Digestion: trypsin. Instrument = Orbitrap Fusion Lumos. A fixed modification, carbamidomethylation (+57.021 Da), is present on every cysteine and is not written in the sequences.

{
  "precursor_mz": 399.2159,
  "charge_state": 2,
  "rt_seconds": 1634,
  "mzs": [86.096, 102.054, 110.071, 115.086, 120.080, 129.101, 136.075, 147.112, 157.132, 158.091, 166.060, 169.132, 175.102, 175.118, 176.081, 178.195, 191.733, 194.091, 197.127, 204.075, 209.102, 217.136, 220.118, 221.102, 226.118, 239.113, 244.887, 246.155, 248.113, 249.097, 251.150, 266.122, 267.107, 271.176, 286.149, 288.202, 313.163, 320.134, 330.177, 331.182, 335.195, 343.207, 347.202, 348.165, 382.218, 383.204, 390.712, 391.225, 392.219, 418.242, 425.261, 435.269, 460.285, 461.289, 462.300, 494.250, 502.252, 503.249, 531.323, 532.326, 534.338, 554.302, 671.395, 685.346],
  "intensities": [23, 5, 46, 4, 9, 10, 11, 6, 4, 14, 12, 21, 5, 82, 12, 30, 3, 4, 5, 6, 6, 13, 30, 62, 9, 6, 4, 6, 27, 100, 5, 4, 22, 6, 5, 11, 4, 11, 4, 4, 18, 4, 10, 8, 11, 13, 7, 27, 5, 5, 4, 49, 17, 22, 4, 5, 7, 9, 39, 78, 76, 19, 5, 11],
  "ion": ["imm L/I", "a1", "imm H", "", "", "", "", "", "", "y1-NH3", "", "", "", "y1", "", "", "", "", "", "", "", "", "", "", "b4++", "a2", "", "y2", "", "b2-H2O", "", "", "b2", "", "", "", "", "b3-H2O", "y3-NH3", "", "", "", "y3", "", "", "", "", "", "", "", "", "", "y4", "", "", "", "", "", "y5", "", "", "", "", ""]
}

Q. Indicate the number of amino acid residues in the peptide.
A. It contains 7 residues.

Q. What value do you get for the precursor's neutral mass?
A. Applying (m/z − 1.00728) × 2 yields 796.417 Da.

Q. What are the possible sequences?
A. EHALTAR
Chance of being right: 98%

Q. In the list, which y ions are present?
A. y1, y2, y3, y4 and y5.